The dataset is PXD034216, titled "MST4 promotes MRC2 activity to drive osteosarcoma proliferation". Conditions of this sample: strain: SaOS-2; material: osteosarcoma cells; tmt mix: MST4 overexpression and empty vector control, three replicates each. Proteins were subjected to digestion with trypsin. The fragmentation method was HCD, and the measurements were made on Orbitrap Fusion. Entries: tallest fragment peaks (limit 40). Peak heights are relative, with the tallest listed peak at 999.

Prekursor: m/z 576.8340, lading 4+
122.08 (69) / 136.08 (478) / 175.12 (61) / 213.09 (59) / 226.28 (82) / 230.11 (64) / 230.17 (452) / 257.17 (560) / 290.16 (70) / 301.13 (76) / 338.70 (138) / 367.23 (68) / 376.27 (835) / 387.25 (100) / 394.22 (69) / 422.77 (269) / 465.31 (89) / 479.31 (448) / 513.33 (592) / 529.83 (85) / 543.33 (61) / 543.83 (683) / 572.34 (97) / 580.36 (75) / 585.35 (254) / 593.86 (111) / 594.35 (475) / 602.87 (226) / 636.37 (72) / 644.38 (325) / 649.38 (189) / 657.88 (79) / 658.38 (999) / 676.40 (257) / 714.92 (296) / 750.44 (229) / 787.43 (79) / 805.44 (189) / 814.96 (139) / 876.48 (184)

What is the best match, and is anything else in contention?
[TMT6plex]-GK[TMT6plex]EAIETQLAEYHK[TMT6plex]
Probability: 99%

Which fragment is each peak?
{"136.08": "immonium Y", "230.11": "internal TQ", "230.17": "cleaved tag", "257.17": "y2++", "301.13": "internal YH", "338.70": "y3++", "376.27": "y1", "387.25": "b3++", "394.22": "y4-H2O++", "422.77": "b4++", "479.31": "b5++", "513.33": "y2", "543.83": "b6++", "585.35": "b7-H2O++", "594.35": "b7++", "649.38": "b8-H2O++", "658.38": "b8++", "676.40": "y3", "714.92": "b9++", "750.44": "b10++", "787.43": "y4-H2O", "805.44": "y4", "814.96": "b11++", "876.48": "y5"}

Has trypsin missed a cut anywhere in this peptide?
The missed-cleavage count is 1, with no cut after K2.

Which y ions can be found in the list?
y1, y2, y3, y4 and y5.

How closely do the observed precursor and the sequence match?
Since the calculated m/z is 576.8346, the error works out to -1.1 ppm.

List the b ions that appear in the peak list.
b3, b4, b5, b6, b7, b8, b9, b10 and b11.